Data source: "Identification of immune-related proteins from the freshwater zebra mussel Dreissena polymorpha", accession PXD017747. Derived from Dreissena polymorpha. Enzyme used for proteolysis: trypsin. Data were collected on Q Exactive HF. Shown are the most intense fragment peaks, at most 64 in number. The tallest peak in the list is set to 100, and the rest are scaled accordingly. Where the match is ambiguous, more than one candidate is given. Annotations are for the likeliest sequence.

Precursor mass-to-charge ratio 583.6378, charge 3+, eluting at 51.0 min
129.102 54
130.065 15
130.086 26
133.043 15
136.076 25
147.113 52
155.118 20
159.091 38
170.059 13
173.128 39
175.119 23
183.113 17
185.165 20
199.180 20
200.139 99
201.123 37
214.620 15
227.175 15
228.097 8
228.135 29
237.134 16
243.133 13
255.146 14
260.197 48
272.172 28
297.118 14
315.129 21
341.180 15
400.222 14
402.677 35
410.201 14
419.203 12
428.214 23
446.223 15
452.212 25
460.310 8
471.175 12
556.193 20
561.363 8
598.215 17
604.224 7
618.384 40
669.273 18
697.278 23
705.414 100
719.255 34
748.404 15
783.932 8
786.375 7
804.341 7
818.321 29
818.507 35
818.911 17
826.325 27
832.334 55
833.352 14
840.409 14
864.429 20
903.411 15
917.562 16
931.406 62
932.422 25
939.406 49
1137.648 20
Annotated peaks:
y7 705.414
b8 931.406
b7 832.334
y1-H2O 129.102
y1 147.113
y2 260.197
y6 618.384
a2 173.128
b2 201.123
y8 818.507
y1-NH3 130.086
imm(Y) 136.076
y11 1137.648
b6 669.273
b2-H2O 183.113
y9 917.562
imm(C(cam)) 133.043
a8 903.411
y4 460.310
y5 561.363
a7 804.341
Matches:
#1 ISC[Carbamidomethyl]NHGYVLSGTSIIK | 99%
Molecular formula: C76H125N21O24S
Theoretical neutral mass: 1747.8927 Da
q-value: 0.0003
Likely also present: NIIEVC[Carbamidomethyl]C[Carbamidomethyl]MK [z=2] - b2 228.135, y4 598.215, y5 697.278, y6 826.325, y7 939.406